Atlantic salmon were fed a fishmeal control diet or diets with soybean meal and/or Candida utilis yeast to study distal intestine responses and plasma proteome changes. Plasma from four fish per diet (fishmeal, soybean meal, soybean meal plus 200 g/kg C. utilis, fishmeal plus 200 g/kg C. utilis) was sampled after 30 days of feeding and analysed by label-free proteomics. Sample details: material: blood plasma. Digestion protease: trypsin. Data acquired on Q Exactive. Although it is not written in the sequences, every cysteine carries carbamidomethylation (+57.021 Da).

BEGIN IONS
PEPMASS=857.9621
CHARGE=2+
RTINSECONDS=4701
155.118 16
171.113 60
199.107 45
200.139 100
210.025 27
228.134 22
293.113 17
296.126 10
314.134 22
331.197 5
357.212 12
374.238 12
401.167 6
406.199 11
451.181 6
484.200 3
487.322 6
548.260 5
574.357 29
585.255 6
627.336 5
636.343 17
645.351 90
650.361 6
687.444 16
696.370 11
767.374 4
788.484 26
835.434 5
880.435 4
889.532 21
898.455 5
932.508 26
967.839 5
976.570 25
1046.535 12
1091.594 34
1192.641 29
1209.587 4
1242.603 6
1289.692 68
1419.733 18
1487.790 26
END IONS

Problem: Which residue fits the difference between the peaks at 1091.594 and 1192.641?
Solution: The spacing of 101.047 matches threonine (T), whose residue mass is 101.048.

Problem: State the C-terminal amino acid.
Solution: K (lysine).

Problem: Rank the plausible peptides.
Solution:
* NIPTPTDSTTLSIQVK | confident, 99%

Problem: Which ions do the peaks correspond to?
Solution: 374.238 -> y3, 487.322 -> y4, 574.357 -> y5, 687.444 -> y6, 788.484 -> y7, 889.532 -> y8, 976.570 -> y9, 1091.594 -> y10, 1192.641 -> y11, 1289.692 -> y12, 645.351 -> y12++, 1487.790 -> y14, 228.134 -> b2, 357.212 -> y3-NH3, 636.343 -> y12-H2O++, 200.139 -> a2, 171.113 -> internal-PT-CO, 199.107 -> internal-PT, 314.134 -> internal-PTD, 401.167 -> internal-PTDS

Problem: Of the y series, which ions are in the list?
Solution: y3, y4, y5, y6, y7, y8, y9, y10, y11, y12 and y14.

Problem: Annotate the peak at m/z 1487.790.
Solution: m/z 1487.790: y14, the last 14 residues (PTPTDSTTLSIQVK), charge 1+.

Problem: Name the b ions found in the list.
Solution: b2.

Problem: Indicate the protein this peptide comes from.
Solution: Alpha-2-macroglobulin (LOC106612537, A0ABM3FAY5), residues 1334 to 1349 (shared; other genes: 3).